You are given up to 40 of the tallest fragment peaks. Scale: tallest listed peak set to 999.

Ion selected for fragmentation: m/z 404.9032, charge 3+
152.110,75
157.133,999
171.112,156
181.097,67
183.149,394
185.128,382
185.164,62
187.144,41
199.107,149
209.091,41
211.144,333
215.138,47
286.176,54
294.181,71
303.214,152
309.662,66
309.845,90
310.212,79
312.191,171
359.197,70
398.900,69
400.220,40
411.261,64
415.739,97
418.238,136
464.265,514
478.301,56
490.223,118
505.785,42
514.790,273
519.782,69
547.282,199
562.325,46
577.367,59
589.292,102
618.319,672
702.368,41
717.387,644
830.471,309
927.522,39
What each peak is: 303.214 = y2 +RK | 152.110 = y2^2+ | 418.238 = y3 +D | 547.282 = y4 +E | 618.319 = y5 +A | 309.662 = y5^2+ | 717.387 = y6 +V | 359.197 = y6^2+ | 830.471 = y7 +L | 415.739 = y7^2+ | 927.522 = y8 +P | 464.265 = y8^2+ | 309.845 = y8^3+ | 514.790 = y9^2+ +T | 185.128 = b2 +AL | 286.176 = b3 +T | 505.785 = y9-H2O^2+ | 562.325 = y10-H2O^2+ | 478.301 = b5-H2O | 577.367 = b6-H2O | 157.133 = a2 | 398.900 = precursor-H2O^3+ | 171.112 = internal VA | 181.097 = internal TP-H2O | 183.149 = internal PL-CO | 187.144 = internal LT-CO | 199.107 = internal TP | 211.144 = internal PL | 215.138 = internal LT | 294.181 = internal LTP-H2O | 310.212 = internal PLV | 312.191 = internal LTP | 411.261 = internal TPLV
Peptide candidates:
#1 ALTPLVAEDRK (prob. 0.99)
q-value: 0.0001; Protein's organism: Marchantia polymorpha; Neutral mass: 1211.688 Da; Stretches of unproven order: A1-L2, R10-K11

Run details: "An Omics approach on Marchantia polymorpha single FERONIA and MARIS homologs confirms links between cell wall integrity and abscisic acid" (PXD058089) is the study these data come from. The sample originates from Marchantia polymorpha. The sample: run type: fraction series; material: thallus with rhizoids; pooled conditions: Tak-1, Tak-2, Mpfer-1, Mpmri-1; extract: strong cation exchange fractionation; fraction: SCX fraction 7. Proteolytic enzyme: trypsin. Mass spectrometer: Q Exactive Plus. Fragmentation method: HCD.